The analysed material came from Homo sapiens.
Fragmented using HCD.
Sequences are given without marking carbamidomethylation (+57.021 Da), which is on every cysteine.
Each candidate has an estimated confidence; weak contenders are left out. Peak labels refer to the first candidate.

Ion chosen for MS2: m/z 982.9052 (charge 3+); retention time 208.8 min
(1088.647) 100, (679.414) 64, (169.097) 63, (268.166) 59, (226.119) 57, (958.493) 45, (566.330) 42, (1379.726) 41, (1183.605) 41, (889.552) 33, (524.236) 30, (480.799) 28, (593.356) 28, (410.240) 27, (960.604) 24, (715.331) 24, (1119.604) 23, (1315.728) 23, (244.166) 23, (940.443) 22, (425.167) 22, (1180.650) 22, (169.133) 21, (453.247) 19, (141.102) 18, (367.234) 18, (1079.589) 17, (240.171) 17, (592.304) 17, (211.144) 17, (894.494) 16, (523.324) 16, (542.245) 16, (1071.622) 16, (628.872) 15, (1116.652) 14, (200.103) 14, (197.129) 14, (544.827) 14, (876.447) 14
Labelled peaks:
y2 +PK: 244.166
y8: 958.493
y10 +PQ: 1183.605
y10²⁺: 592.304
y12 +PV: 1379.726
b2 +LP: 211.144
b4 +QN: 453.247
b5 +I: 566.330
b6 +L: 679.414
b8 +PL: 889.552
b10 +AQ: 1088.647
y8-CH4SO: 894.494
y10-CH4SO: 1119.604
y12-CH4SO: 1315.728
b10-NH3: 1071.622
int PA-CO: 141.102
int PA: 169.097
int PV-CO: 169.133
int PV: 197.129
int AQ: 200.103
int PQ: 226.119
int PAV: 268.166
int PAVV: 367.234
int PLAQ: 410.240
int PEIM[Oxidation]EV: 715.331
Call: LPQNILPLAQPAVVLPVPQPEIM[Oxidation]EVPK (prob. 90%)
Chemical formula: C137H228N32O37S
Calculated monoisotopic mass: 2945.6664 Da
Mass error: +9.3 ppm
Matched intensity: 74%
Cleavages seen: 10 of 26
Protein's organism: Homo sapiens
Measured neutral mass: 2945.694 Da
Order taken from the database: L1-P2, Q3-N4, P7-L8, A9-Q10, P11-L15, P16-V17, P18-Q19, P20-V25, P26-K27